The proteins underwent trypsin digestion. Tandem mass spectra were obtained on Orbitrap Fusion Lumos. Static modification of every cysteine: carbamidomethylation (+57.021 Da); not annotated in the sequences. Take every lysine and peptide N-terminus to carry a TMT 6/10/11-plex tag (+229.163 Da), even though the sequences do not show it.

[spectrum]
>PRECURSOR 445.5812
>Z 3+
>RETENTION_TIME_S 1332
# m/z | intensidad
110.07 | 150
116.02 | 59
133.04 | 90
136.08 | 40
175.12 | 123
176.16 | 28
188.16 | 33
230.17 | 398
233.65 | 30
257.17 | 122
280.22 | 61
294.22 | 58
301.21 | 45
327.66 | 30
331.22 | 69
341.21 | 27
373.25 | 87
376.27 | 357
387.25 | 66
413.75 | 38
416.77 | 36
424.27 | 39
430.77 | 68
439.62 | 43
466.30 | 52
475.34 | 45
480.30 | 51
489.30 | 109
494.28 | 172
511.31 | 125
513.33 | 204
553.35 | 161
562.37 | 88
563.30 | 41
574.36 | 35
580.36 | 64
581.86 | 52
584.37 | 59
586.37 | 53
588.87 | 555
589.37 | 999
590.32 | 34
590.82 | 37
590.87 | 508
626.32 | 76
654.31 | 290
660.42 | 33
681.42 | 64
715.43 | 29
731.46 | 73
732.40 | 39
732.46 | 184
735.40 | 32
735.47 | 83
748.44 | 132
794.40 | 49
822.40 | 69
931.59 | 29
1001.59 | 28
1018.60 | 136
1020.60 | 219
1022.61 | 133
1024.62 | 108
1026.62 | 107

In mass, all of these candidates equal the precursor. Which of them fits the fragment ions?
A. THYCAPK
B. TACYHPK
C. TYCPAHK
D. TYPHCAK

It is C, TYCPAHK. Matched b and y fragment ions: 2 for A, 2 for B, 10 for C and 3 for D.

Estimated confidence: 99%
Fragment matches: 376.27 (y1+ +K), 513.33 (y2+ +H), 257.17 (y2++), 584.37 (y3+ +A), 681.42 (y4+ +P), 341.21 (y4++), 331.22 (b1+ +T), 494.28 (b2+ +Y), 654.31 (b3+ +C), 822.40 (b5+ +PA), 626.32 (a3+), 794.40 (a5+), 110.07 (imm H), 133.04 (imm C(cam)), 136.08 (imm Y), 230.17 (cleaved tag)